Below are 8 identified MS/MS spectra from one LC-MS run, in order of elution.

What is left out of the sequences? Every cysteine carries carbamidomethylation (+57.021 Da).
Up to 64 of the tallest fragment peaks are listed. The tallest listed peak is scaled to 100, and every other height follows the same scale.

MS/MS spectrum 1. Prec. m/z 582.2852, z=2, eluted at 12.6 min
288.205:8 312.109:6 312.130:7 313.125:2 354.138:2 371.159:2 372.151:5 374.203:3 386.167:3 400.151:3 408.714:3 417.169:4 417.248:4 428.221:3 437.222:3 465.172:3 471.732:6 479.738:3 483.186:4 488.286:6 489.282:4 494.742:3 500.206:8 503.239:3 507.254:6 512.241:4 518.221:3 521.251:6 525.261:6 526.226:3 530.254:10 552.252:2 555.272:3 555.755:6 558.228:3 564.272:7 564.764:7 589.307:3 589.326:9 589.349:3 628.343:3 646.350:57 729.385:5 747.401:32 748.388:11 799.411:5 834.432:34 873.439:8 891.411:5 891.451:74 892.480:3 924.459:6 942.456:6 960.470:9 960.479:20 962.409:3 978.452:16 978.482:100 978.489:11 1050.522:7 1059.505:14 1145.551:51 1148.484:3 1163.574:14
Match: NASGSTGTAELR
Match confidence: 99%
Lower-ranked matches: -
PTMs: none
Molecular formula: C45H78N16O20
Monoisotopic mass: 1162.5578 Da
Error: -1.7 ppm
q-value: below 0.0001
Protein's organism: Caulobacter vibrioides
Order taken from the database: L11-R12
Fragment ions: 288.205 y2, 312.130 b4-H2O, 374.203 y7^2, 400.151 b5-NH3, 408.714 y8-H2O^2, 417.169 b5, 417.248 y3, 437.222 y9-H2O^2, 488.286 y4, 500.206 b6-H2O, 518.221 b6, 525.261 y11^2, 589.326 y5, 628.343 y6-H2O, 646.350 y6, 729.385 y7-H2O, 747.401 y7, 834.432 y8, 873.439 y9-H2O, 891.451 y9, 960.479 y10-H2O, 978.482 y10

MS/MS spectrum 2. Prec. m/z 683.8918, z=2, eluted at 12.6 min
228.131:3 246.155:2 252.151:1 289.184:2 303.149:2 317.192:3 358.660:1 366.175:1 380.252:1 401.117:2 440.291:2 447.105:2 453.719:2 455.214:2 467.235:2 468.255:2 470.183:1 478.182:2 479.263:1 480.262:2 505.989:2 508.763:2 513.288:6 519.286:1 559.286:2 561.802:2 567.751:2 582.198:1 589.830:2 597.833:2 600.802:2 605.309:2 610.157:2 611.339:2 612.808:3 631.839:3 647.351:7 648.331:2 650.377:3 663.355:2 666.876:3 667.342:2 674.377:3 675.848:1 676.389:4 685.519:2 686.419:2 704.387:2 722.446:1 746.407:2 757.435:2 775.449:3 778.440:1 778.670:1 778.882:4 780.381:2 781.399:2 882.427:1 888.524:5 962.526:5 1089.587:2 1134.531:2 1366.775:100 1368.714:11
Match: LLDHLKKSDAAR
Match confidence: 90%
Lower-ranked matches: -
PTMs: none
Molecular formula: C59H103N19O18
Monoisotopic mass: 1365.7728 Da
Error: -2.8 ppm
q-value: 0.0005
Protein's organism: Caulobacter vibrioides
Order taken from the database: L1-D3, K7-D9, A11-R12
Fragment ions: 246.155 y2, 317.192 y3, 479.263 b4, 513.288 y9^2, 561.802 y10-H2O^2, 647.351 y6, 757.435 y7-H2O, 775.449 y7, 888.524 y8, 1366.775 precursor

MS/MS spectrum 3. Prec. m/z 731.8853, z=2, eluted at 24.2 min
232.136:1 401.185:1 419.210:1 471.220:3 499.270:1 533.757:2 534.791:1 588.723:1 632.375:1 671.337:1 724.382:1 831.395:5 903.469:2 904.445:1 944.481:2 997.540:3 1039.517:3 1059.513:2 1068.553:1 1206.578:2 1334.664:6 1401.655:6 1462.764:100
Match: KKFDLGQIDADGR
Match confidence: 90%
Lower-ranked matches: -
PTMs: none
Molecular formula: C63H103N19O21
Monoisotopic mass: 1461.7576 Da
Error: -1.1 ppm
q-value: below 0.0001
Protein's organism: Caulobacter vibrioides
Order taken from the database: G6-R13
Fragment ions: 401.185 y4-NH3, 632.375 b5, 831.395 y8, 944.481 y9, 1059.513 y10, 1206.578 y11, 1334.664 y12, 1462.764 precursor

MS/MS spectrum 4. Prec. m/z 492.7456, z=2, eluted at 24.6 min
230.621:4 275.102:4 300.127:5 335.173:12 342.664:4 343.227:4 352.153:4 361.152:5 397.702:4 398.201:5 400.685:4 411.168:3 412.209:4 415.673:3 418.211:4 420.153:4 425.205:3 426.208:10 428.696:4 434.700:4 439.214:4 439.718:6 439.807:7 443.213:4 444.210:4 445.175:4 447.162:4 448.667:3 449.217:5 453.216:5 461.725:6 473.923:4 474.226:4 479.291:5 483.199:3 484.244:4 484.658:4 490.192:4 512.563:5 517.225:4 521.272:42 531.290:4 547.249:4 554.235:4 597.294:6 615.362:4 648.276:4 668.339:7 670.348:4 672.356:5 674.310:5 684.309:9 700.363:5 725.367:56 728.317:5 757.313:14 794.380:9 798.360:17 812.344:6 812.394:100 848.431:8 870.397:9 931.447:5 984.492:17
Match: ATSGFSVGMK
Match confidence: 99%
Lower-ranked matches: -
PTMs: none
Molecular formula: C42H69N11O14S
Monoisotopic mass: 983.4746 Da
Error: +2.1 ppm
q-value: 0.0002
Protein's organism: Caulobacter vibrioides
Order taken from the database: A1-T2, S6-V7, G8-K10
Fragment ions: 335.173 y3, 521.272 y5, 668.339 y6, 725.367 y7, 794.380 y8-H2O, 812.394 y8

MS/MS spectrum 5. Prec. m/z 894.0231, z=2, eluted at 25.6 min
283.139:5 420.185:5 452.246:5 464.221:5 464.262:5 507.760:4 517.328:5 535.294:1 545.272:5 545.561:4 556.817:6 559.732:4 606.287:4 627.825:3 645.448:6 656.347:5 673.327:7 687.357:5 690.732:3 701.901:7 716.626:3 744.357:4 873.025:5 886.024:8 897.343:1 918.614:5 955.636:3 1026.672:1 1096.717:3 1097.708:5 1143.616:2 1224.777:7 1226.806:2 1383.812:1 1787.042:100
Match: YAQTVQAAPLVKIEKK
Match confidence: 90%
Lower-ranked matches: -
PTMs: none
Molecular formula: C82H139N21O23
Monoisotopic mass: 1786.0353 Da
Error: -2.0 ppm
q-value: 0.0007
Protein's organism: Caulobacter vibrioides
Order taken from the database: Y1-T4, A7-I13, E14-K16
Fragment ions: 464.221 b4, 545.272 b5-H2O, 1096.717 y10, 1224.777 y11, 1383.812 b13

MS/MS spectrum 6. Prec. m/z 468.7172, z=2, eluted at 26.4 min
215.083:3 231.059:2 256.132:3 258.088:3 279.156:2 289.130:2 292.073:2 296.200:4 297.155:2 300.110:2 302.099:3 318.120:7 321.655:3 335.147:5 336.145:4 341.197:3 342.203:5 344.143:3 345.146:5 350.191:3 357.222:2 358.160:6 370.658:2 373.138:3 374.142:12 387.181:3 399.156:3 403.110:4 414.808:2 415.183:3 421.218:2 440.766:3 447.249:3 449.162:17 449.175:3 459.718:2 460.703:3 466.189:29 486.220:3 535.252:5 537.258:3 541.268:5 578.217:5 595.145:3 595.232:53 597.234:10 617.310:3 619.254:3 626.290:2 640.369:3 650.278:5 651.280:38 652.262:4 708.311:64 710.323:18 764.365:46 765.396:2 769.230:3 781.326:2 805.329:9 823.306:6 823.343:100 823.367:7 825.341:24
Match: IDIEMCR
Match confidence: 99%
Lower-ranked matches: -
PTMs: only the fixed ones
Molecular formula: C37H65N11O13S2
Monoisotopic mass: 935.4205 Da
Error: -0.7 ppm
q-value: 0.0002
Protein's organism: Caulobacter vibrioides
Order taken from the database: C6-R7
Fragment ions: 318.120 y2-NH3, 335.147 y2, 342.203 b3, 358.160 int. DIE, 449.162 y3-NH3, 459.718 precursor-H2O^2, 466.189 y3, 595.232 y4, 708.311 y5, 805.329 y6-H2O, 823.343 y6

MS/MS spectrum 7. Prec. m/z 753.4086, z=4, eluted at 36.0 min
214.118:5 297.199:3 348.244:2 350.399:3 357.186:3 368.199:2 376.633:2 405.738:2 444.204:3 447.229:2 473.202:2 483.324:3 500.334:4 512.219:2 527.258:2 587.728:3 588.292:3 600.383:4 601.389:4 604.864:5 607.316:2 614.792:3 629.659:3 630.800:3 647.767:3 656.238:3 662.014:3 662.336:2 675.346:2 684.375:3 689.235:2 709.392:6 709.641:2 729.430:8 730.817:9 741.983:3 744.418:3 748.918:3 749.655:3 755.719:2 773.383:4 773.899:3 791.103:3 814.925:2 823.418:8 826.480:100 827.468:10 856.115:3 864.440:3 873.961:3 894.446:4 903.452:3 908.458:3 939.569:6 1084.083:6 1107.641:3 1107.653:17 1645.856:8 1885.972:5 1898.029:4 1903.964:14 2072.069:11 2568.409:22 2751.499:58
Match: TGTPSPVAATEPVRDEPVVPAIPETPVRK
Match confidence: 90%
Lower-ranked matches: -
PTMs: none
Molecular formula: C133H220N36O43
Monoisotopic mass: 3009.6135 Da
Error: -2.7 ppm
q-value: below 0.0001
Protein's organism: Caulobacter vibrioides
Order taken from the database: T1-T3, P4-S5, P6-V7, A8-V19, P20-A21, T25-K29
Fragment ions: 444.204 b5, 600.383 y5, 729.430 y6, 748.918 precursor-H2O^4, 791.103 y22^3, 826.480 y7, 894.446 b18-NH3^2, 939.569 y8, 1084.083 b22-H2O^2, 1107.653 y10, 1885.972 b19-H2O, 1903.964 b19, 2072.069 b21, 2751.499 y26

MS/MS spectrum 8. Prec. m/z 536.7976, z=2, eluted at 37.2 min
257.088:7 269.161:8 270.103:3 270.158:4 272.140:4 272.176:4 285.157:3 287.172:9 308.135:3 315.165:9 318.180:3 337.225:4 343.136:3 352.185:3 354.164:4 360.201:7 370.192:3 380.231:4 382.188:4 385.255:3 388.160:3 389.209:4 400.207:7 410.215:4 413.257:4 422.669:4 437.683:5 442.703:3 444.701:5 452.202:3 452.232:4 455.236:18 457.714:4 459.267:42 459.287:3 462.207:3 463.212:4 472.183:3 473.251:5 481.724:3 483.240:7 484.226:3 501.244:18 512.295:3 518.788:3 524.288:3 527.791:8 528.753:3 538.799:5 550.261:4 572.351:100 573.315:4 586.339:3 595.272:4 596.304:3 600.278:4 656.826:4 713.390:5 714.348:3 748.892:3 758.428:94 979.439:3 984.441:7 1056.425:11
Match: GGSLWIVANR
Match confidence: 90%
Lower-ranked matches: -
PTMs: none
Molecular formula: C48H77N15O13
Monoisotopic mass: 1071.5825 Da
Error: -1.8 ppm
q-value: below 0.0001
Protein's organism: Caulobacter vibrioides
Order taken from the database: G1-L4, A8-R10
Fragment ions: 285.157 int. VAN, 287.172 a4, 315.165 b4, 360.201 y3, 413.257 int. LWI, 459.267 y4, 473.251 a5, 501.244 b5, 527.791 precursor-H2O^2, 572.351 y5, 713.390 b7, 758.428 y6

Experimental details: Species sampled: Caulobacter vibrioides NA1000. Recorded for this sample: strain: NA1000; medium: PYE. Protease for the digest: trypsin. Measurements were performed with timsTOF Pro as the instrument.